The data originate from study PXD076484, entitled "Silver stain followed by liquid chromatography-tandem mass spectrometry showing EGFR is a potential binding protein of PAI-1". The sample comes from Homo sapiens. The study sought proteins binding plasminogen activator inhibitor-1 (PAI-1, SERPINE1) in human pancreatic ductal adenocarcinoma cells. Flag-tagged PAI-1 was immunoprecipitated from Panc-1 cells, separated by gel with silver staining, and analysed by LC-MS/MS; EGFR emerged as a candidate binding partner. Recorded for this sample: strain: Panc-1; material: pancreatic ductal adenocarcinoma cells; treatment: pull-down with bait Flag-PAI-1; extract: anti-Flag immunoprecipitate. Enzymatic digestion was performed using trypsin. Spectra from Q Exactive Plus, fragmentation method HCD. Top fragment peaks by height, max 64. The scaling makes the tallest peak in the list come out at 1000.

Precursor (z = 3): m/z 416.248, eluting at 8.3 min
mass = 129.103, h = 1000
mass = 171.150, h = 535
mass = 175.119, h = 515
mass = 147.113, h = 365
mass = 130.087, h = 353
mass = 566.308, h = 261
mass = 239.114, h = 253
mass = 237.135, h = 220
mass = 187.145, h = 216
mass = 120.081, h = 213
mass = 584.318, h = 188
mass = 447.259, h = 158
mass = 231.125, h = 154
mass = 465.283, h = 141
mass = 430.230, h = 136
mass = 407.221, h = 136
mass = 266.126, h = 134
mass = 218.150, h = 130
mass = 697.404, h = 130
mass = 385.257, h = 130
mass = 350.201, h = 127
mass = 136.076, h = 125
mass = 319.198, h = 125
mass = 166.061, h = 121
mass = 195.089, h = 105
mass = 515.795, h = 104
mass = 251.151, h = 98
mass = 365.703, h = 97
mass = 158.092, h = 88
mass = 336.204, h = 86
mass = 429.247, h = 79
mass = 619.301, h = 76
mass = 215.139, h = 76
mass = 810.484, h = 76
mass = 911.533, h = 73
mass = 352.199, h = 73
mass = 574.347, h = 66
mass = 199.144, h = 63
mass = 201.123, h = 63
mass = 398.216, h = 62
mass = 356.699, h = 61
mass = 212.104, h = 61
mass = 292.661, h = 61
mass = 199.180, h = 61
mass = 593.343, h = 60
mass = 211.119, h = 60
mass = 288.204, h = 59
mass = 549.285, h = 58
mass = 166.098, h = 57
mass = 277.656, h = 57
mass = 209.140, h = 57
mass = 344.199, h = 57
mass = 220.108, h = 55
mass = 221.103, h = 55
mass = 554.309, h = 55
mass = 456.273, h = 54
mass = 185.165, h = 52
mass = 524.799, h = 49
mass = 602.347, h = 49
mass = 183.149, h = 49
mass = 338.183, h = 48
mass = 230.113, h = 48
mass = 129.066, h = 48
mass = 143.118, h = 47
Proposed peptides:
* VVHTILHQTAK (0.99)
Modifications: none
Calculated monoisotopic mass: 1245.7194 Da
From protein: Deubiquitinating protein VCPIP1 (VCPIP1, Q96JH7)
Position in protein: 647-657
Protein's organism: Homo sapiens
Order not shown by the fragments: none
Ion assignments: y1-18 (129.103) | y1-17 (130.087) | y1 (147.113) | a2 (171.150) | b2 (199.144) | y2-17 (201.123) | y2 (218.150) | y5(2+) (292.661) | y3 (319.198) | b3 (336.204) | internal-VHT (338.183) | y9(3+) (350.201) | internal-HTI (352.199) | y4-18 (429.247) | y4-17 (430.230) | y4 (447.259) | y8(2+) (456.273) | internal-HTIL (465.283) | y9-18(2+) (515.795) | y9(2+) (524.799) | y5-18 (566.308) | y5 (584.318) | y6 (697.404) | y7 (810.484) | y8 (911.533)